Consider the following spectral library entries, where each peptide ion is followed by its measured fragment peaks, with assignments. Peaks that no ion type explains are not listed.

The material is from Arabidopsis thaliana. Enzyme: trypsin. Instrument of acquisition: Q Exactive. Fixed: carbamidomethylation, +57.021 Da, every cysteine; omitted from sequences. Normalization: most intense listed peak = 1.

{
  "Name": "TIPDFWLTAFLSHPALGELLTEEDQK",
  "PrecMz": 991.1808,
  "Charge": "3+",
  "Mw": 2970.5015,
  "mz": [120.082, 129.103, 147.114, 159.092, 185.093, 187.145, 213.088, 215.141, 257.162, 258.145, 275.172, 334.158, 360.157, 390.201, 546.237, 648.281, 659.324, 721.873, 742.359, 749.337, 760.364, 790.406, 833.917, 862.415, 890.464, 963.994, 964.497, 975.495, 999.522, 1050.041, 1106.586, 1161.575, 1199.632, 1273.147, 1274.645, 1330.677, 1345.684, 1379.219, 1442.747, 1579.770, 1666.825],
  "int": [0.18, 0.07, 0.07, 0.06, 0.15, 1.00, 0.50, 0.18, 0.07, 0.16, 0.18, 0.06, 0.45, 0.10, 0.25, 0.09, 0.23, 0.06, 0.09, 0.16, 0.06, 0.09, 0.06, 0.09, 0.07, 0.07, 0.10, 0.07, 0.14, 0.33, 0.21, 0.19, 0.14, 0.08, 0.12, 0.08, 0.03, 0.16, 0.56, 0.07, 0.09],
  "annotation": ["imm. F", "y(1)-H2O", "y(1)", "imm. W", "internal PD-CO", "a(2)", "internal PD", "b(2)", "y(2)-H2O", "y(2)-NH3", "y(2)", "internal FW", "internal PDF", "y(3)", "internal PDFW", "y(5)", "internal PDFWL", "y(13) 2+", "b(6)-H2O", "y(6)", "b(6)", "y(14) 2+", "y(15) 2+", "y(7)", "y(16) 2+", "y(17) 2+", "y(17) 2+ isotope", "y(8)", "y(18) 2+", "y(19) 2+", "y(20) 2+", "y(10)", "y(21) 2+", "y(22) 2+", "y(11)", "y(23) 2+", "y(12)", "y(24) 2+", "y(13)", "y(14)", "y(15)"]
}
Match confidence: 99%

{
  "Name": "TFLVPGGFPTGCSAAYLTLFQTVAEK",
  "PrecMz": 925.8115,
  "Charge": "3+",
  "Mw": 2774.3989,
  "mz": [120.082, 130.087, 136.077, 147.114, 201.125, 212.104, 215.139, 221.130, 249.125, 258.146, 347.195, 359.172, 362.209, 433.282, 446.264, 461.279, 547.316, 658.341, 675.375, 819.441, 822.442, 935.527, 978.986, 1036.571, 1149.080, 1149.657, 1158.071, 1312.710, 1383.744],
  "int": [0.13, 0.03, 0.29, 0.12, 0.04, 0.12, 0.04, 0.33, 0.99, 0.08, 0.25, 0.16, 1.00, 0.16, 0.16, 0.21, 0.17, 0.04, 0.17, 0.07, 0.44, 0.20, 0.07, 0.38, 0.04, 0.18, 0.13, 0.12, 0.08],
  "annotation": ["imm. F", "y(1)-NH3", "imm. Y", "y(1)", "internal TV", "internal PGG", "internal LT", "a(2)", "b(2)", "y(2)-H2O", "y(3)", "internal PGGF", "b(3)", "a(4)", "y(4)", "b(4)", "y(5)", "y(6)-NH3", "y(6)", "b(8)", "y(7)", "y(8)", "y(18) 2+", "y(9)", "y(22)-H2O 2+", "y(10)", "y(22) 2+", "y(11)", "y(12)"]
}
Match confidence: 99%